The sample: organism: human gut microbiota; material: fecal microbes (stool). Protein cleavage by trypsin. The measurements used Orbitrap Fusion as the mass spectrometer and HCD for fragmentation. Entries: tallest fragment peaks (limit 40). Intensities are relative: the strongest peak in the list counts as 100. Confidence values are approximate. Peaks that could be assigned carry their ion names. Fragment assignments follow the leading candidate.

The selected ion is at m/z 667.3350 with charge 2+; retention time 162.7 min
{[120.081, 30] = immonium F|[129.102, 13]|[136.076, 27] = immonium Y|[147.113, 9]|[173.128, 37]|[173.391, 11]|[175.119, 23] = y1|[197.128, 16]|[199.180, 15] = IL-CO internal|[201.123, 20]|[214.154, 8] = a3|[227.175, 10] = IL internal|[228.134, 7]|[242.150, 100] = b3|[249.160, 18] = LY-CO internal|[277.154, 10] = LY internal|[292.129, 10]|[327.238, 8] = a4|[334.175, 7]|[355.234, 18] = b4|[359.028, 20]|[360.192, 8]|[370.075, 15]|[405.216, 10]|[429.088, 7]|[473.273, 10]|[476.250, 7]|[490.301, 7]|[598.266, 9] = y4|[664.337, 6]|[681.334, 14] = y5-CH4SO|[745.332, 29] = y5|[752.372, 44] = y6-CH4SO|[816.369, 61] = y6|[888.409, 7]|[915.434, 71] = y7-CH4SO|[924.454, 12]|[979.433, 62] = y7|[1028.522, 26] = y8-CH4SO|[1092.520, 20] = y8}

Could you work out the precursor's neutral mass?
With 1.00728 as the proton mass, (m/z − 1.00728) × 2 = 1332.655 Da.

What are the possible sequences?
* GAILYAFEM[Oxidation]FR 99%

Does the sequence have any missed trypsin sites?
None present.